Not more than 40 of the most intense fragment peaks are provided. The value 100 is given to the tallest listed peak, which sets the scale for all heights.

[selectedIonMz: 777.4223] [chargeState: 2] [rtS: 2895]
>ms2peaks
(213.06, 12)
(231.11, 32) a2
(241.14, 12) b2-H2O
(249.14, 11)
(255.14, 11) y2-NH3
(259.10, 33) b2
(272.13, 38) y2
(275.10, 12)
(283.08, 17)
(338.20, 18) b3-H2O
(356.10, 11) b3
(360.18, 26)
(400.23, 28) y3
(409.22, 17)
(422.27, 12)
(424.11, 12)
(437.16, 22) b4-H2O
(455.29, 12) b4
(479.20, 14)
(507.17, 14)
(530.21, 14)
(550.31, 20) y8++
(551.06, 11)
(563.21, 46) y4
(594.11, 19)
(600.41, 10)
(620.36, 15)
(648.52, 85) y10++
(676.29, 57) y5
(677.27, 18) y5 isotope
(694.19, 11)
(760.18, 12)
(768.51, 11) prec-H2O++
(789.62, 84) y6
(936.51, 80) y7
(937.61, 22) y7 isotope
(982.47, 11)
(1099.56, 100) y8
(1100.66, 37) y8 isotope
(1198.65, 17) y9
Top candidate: EEPVYFLLYKPR (99%)
Elemental formula: C76H112N16O19
Monoisotopic mass: 1552.8290 Da
Error: +0.7 ppm
Intensity explained: 76%
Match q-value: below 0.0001
From protein: Ribosomal large subunit pseudouridine synthase B (rluB, P35159)
Position in protein: 58-69
Protein's organism: Bacillus subtilis
Neutral mass: 1552.830 Da

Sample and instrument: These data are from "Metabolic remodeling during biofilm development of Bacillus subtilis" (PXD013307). Sample: Bacillus subtilis subsp. subtilis NCIB 3610 = ATCC 6051 = DSM 10. Conditions of this sample: strain: NCIB 3610; material: pellicle biofilm cells; time: 28 h. Enzyme: trypsin. Fragmentation method: HCD. Fragment m/z values are accurate only to about 0.5.